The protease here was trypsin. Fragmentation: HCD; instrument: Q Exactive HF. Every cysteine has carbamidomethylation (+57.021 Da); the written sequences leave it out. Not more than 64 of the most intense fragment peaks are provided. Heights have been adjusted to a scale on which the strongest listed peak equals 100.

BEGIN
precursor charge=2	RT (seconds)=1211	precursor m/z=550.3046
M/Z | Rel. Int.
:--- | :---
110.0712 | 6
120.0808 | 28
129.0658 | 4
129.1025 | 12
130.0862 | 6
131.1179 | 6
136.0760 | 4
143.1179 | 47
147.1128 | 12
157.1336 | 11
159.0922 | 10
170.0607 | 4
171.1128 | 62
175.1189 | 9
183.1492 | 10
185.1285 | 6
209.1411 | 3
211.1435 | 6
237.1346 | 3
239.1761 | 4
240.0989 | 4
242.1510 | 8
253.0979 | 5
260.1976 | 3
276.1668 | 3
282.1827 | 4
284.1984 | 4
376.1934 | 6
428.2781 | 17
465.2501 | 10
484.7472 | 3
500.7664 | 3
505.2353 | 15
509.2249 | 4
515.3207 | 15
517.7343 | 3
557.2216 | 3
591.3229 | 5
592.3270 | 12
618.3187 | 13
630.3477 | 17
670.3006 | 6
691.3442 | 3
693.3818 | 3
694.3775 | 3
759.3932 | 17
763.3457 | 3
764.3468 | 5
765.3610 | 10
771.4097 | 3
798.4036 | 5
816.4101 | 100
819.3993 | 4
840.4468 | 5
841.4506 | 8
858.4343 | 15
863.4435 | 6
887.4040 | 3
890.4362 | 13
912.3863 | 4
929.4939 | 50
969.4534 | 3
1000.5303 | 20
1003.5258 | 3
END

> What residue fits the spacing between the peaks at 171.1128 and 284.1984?
That is a gap of 113.0856, so it matches leucine or isoleucine (L/I) (residue mass 113.0841).

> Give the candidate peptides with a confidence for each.
VALGEDSPAIK
Chance of being right: 0.99

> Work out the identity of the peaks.
y8+ 816.4101, b2+ 171.1128, y9+ 929.4939, a2+ 143.1179, y10+ 1000.5303, y7+ 759.3932, y6+ 630.3477, y5+ 515.3207, y1+ 147.1128, y1-H2O+ 129.1025, internal-AL-CO 157.1336, y9++ 465.2501, internal-ALG 242.1510, internal-AL 185.1285, y1-NH3+ 130.0862, y8-H2O+ 798.4036, b3+ 284.1984, internal-PAI 282.1827, y10++ 500.7664, y2+ 260.1976

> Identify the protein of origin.
Aspartate aminotransferase (GOT1, A0A8D3BHW0), residues 84 to 94; the same sequence is also encoded elsewhere (other genes: 1).

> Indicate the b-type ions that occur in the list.
b2 and b3.

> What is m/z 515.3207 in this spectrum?
The annotation at m/z 515.3207 is y5+, which stands for the last 5 residues (SPAIK), charge 1+.

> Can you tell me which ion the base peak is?
m/z 816.4101 is assigned as y8+, that is, the last 8 residues (GEDSPAIK), charge 1+.